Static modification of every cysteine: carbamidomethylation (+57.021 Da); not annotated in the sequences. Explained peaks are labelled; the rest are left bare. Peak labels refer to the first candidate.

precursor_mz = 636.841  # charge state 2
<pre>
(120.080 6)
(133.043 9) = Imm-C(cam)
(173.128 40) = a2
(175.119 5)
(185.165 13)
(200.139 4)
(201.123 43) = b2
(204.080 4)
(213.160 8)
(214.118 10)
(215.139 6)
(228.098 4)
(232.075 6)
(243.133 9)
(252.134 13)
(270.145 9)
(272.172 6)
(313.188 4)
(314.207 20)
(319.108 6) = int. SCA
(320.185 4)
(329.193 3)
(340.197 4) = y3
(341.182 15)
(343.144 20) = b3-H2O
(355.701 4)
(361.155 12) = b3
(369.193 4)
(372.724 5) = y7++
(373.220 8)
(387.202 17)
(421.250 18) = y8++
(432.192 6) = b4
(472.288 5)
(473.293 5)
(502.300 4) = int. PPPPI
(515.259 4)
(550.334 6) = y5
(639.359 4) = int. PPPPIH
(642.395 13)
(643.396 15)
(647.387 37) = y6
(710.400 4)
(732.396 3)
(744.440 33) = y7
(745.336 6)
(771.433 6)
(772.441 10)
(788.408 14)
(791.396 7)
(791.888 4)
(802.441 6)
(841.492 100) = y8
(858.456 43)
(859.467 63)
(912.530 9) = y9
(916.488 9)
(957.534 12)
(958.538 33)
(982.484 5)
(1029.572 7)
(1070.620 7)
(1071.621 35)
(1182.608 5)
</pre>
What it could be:
* LSCAPPPPIHAI, 0.99
Formula: C58H93N15O15S
Monoisotopic mass: 1271.6696 Da
Matched intensity: 41%
Measured neutral mass: 1271.667 Da
Specificity: one end was not made by the enzyme

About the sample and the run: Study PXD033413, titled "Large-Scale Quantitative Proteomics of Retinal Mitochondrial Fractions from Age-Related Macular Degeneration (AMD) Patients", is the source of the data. Species of origin: Homo sapiens. Conditions of this sample: material: retinal pigment epithelium, organelle-enriched fraction; clinical group: early AMD (Minnesota Grading System stage 2). The proteins had been digested by trypsin. Mass spectrometer: Orbitrap Fusion Lumos.